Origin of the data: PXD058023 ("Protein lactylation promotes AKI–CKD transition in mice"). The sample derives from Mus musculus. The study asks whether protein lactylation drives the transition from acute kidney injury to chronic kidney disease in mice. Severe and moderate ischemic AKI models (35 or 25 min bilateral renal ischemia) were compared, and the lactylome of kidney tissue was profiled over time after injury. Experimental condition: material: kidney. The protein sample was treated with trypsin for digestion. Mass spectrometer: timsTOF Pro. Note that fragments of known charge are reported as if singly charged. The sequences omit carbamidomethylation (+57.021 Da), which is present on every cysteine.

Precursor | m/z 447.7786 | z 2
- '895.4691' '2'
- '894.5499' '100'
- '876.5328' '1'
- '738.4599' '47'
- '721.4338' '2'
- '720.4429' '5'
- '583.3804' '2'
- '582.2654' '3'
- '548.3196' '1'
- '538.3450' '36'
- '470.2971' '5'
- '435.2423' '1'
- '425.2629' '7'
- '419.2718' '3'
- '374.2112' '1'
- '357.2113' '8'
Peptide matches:
  GVK(lac)LIHR - 0.75
Measured neutral mass: 893.543 Da
What each peak is: 425.2629 [y3+], 538.3450 [y4+], 738.4599 [y5+], 419.2718 [y6++], 357.2113 [b3+], 470.2971 [b4+], 583.3804 [b5+], 720.4429 [b6+], 721.4338 [y5-NH3+], 894.5499 [parent+]